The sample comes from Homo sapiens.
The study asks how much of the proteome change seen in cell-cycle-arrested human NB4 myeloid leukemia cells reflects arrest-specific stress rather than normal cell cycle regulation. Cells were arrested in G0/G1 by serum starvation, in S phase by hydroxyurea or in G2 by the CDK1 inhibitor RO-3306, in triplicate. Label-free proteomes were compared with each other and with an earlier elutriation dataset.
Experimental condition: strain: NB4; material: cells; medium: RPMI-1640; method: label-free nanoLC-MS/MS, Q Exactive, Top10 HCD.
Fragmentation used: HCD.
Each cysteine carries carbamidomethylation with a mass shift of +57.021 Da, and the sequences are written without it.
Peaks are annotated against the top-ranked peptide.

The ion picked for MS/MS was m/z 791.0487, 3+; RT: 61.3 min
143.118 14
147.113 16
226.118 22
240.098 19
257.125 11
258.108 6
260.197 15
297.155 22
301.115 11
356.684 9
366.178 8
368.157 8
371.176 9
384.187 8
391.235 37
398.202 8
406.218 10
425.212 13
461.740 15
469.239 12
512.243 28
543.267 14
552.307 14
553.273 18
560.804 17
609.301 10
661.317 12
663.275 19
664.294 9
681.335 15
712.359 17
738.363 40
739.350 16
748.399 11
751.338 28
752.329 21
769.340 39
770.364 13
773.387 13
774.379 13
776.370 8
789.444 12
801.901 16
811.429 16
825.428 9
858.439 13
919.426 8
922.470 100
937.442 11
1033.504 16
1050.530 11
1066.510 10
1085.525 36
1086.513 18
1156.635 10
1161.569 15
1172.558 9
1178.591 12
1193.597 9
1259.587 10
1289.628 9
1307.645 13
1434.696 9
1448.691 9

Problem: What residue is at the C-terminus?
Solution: Residue: lysine (K).

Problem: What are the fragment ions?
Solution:
* 147.113 = y(1) +K
* 260.197 = y(2) +I
* 552.307 = y(4) +YE
* 825.428 = y(6) +CL
* 922.470 = y(7) +P
* 461.740 = y(7)(2+)
* 1050.530 = y(8) +Q
* 1178.591 = y(9) +Q
* 1434.696 = y(11) +QQ
* 801.901 = y(13)(2+) +PA
* 258.108 = b(2) +QE
* 769.340 = b(7)
* 937.442 = b(9) +PA
* 1033.504 = y(8)-17
* 1161.569 = y(9)-17
* 1289.628 = y(10)-17
* 240.098 = b(2)-18
* 751.338 = b(7)-18
* 752.329 = b(7)-17
* 919.426 = b(9)-18
* 297.155 = internal QPA
* 371.176 = internal PCL
* 384.187 = internal PQGT
* 398.202 = internal TQPA
* 425.212 = internal QPAQ
* 512.243 = internal PQGTQ
* 553.273 = internal PAQQQ
* 609.301 = internal PQGTQP
* 681.335 = internal PAQQQQ
* 776.370 = internal PCLYEI

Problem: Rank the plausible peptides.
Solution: {"QEPQGTQPAQQQQPCLYEIK": 0.99}

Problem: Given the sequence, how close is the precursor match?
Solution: Theoretical m/z = 791.0497, thus error = -1.3 ppm.

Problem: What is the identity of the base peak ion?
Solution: The ion y(7) accounts for m/z 922.470: the last 7 residues (PCLYEIK), charge 1+.

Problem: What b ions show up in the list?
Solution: b2, b7 and b9.

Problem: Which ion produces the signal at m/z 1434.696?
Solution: The peak at m/z 1434.696 belongs to y(11), i.e. the last 11 residues (QQQQPCLYEIK), charge 1+.